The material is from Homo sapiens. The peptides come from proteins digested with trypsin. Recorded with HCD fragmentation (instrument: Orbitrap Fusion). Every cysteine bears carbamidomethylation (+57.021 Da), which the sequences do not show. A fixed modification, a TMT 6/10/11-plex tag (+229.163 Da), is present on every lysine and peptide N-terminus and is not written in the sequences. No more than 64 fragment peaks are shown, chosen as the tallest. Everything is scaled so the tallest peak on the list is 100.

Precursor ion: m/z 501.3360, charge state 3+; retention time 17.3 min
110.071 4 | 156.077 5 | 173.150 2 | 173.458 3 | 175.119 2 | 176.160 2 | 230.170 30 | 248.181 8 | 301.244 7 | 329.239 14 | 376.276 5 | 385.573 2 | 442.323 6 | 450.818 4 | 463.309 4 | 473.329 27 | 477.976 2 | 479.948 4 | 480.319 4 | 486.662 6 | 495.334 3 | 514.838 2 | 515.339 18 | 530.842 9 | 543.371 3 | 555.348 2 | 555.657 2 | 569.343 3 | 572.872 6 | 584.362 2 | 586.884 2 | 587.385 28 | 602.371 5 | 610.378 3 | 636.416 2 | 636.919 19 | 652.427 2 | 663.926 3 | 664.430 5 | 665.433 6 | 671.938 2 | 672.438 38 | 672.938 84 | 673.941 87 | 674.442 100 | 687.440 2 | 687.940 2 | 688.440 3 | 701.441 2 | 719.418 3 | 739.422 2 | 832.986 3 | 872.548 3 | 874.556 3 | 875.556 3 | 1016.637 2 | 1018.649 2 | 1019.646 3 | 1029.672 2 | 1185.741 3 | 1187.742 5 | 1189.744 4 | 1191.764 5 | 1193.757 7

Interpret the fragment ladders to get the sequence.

Precursor record: m/z 501.3360 | charge 3+ | neutral mass 1500.986 Da.

With water plus a proton (19.018) as the starting point, the y ladder from the C-terminus reads:
y1 376.276: +357.258 = K(+229.16)
y2 473.329: +97.053 = P
y3 602.371: +129.042 = E
The whole peptide (MH+) lies 899.62 above the last y ion, matching a stretch of undetermined residues

b ions, from the N-terminus, starting at a proton (1.007):
b1 329.239: +328.232 = V with the terminal +229.16
b2 442.323: +113.084 = L/I
b3 543.371: +101.048 = T
b5 1029.672: +486.301 = maybe E + K(+229.16); order not shown
Whole peptide (MH+, less water) minus the last b ion: 454.31 = maybe K(+229.16) + P; order not shown

Given the precursor mass, the b ion at 543.371 and the y ion at 602.371 break bonds that are 357.26 apart: K(+229.16)

The matching sequence is VLTKEPK, which has a calculated mass of 1500.985 Da. The masses do not tell L from I, so that choice is not read from the ladders.

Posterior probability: 99%
Peak labels: 230.170 tag ion; 301.244 a1; 329.239 b1; 376.276 y1; 442.323 b2; 450.818 b4 2+; 473.329 y2; 480.319 y4 2+; 495.334 p-H2O 3+; 515.339 b5 2+; 530.842 y5 2+; 543.371 b3; 555.348 b6-NH3 2+; 584.362 y3-H2O; 587.385 y6 2+; 602.371 y3; 701.441 LTKE internal; 1029.672 b5